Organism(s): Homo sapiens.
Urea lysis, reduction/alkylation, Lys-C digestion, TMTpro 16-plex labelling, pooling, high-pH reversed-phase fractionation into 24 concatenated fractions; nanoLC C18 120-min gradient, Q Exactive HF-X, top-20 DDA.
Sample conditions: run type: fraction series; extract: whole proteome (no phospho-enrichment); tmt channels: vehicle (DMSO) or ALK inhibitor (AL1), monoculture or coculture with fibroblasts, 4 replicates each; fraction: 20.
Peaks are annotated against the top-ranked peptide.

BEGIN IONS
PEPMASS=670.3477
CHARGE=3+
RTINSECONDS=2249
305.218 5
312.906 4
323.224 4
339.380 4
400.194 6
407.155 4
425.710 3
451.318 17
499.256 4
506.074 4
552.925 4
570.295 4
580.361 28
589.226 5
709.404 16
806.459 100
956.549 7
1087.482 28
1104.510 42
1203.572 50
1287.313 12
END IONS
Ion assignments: 451.318 = y1, 580.361 = y2, 709.404 = y3, 806.459 = y4, 407.155 = b3, 1104.510 = b9, 1203.572 = b10, 589.226 = b5-NH3, 1087.482 = b9-NH3, 400.194 = int RNE
Match: QDYQAVRNEVPEEK(tmtpro)
P(correct): 90%
Modifications: a TMTpro tag on K14
Calculated monoisotopic mass: 2008.0186 Da
Precursor error: +1.3 ppm
Share of listed intensity explained: 84%
Backbone bonds with an ion: 6 of 13
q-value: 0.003
Protein: Plasma membrane calcium-transporting ATPase 4 (ATP2B4, P23634)
Observed mass: 2008.021 Da
Stretches of unproven order: Q1-Y3, Q4-E9